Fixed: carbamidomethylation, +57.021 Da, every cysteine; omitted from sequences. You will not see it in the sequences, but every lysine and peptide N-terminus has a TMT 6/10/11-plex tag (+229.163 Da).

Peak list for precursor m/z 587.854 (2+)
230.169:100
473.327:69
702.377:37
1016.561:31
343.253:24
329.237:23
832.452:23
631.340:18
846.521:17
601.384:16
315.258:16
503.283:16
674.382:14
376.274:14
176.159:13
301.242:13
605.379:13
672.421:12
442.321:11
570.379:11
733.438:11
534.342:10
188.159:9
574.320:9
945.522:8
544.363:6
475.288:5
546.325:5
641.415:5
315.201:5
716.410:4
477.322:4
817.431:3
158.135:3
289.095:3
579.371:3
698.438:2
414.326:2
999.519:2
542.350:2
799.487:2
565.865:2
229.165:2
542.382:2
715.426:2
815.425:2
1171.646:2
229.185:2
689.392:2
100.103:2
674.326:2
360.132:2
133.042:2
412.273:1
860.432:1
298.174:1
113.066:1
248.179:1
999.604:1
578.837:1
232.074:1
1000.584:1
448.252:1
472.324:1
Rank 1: LCAGAPK
Probability correct: 0.99
Elemental formula: C46[13C]8H93N11[15N]2O13S
Calculated monoisotopic mass: 1173.6946 Da
Share of listed intensity explained: 63%
Backbone bonds with an ion: 6 of 6
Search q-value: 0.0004
Taxon: Nematostella vectensis
Precursor neutral mass: 1173.693 Da
Residues the ladder does not order: none
Identified fragments: 230.169 is intact tag, 473.327 is y2, 702.377 is b5, 343.253 is b1, 832.452 is y6, 631.340 is b4, 601.384 is y4, 315.258 is a1, 503.283 is b2, 674.382 is a5, 376.274 is y1, 672.421 is y5, 574.320 is b3, 544.363 is y3, 475.288 is a2, 546.325 is a3, 289.095 is int CAG, 815.425 is y6-NH3, 360.132 is int CAGA, 133.042 is imm. C(cam), 232.074 is int CA

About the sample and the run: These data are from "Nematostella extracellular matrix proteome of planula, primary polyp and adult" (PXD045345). Sample: Nematostella vectensis. The sample: material: decellularized mesoglea (extracellular matrix). Protein cleavage by trypsin. Acquisition was done on Q Exactive.